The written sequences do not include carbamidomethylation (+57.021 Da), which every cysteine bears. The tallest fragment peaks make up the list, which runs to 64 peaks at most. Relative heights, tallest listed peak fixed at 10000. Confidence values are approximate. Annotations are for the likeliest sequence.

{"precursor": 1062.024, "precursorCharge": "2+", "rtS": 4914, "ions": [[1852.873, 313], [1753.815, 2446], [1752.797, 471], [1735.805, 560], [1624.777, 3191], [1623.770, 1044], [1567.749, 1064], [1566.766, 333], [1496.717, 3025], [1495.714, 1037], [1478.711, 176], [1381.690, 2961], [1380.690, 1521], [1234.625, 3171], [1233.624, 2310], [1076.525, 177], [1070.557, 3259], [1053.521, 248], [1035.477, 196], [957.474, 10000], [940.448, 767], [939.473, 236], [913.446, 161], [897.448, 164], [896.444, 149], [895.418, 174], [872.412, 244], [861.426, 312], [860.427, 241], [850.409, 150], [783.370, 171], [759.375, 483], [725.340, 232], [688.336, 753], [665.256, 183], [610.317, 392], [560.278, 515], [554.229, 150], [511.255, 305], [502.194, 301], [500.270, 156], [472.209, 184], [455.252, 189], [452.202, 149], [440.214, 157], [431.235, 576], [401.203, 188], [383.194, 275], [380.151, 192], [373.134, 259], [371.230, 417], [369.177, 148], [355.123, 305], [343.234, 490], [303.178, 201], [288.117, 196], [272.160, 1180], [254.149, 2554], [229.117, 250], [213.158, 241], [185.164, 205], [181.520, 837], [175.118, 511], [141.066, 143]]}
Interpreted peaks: 141.066: b2-18, 175.118: y1, 185.164: int LV-28, 213.158: int LV, 229.117: int VE, 254.149: b3-18, 272.160: b3, 303.178: y2, 343.234: a4, 371.230: b4, 373.134: int EGAD, 431.235: y3, 500.270: b5, 560.278: y4, 610.317: b7-18, 688.336: y5, 725.340: b8-18, 759.375: y6, 860.427: y7, 872.412: b9-18, 939.473: y8-18, 940.448: y8-17, 957.474: y8, 1035.477: b10-18, 1053.521: p-17^2, 1070.557: y9, 1233.624: y10, 1234.625: y10+i, 1380.690: y11, 1495.714: y12, 1566.766: y13, 1623.770: y14, 1735.805: y15-17, 1752.797: y15
Top hit: GTLVEGADFYLPTAQEQQR (confidence 99%)
Modified residues: none
Calculated monoisotopic mass: 2122.0331 Da
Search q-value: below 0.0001
Protein match: Cytochrome c1, heme protein (TGME49_246540, A0A125YTU2)
Organism: Toxoplasma gondii
Stretches of unproven order: G1-L3

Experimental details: This sample is of Toxoplasma gondii ME49 origin. Sample details: strain: ME49; extract: in-gel tryptic digest. Digestion: trypsin. Recorded on Orbitrap Eclipse.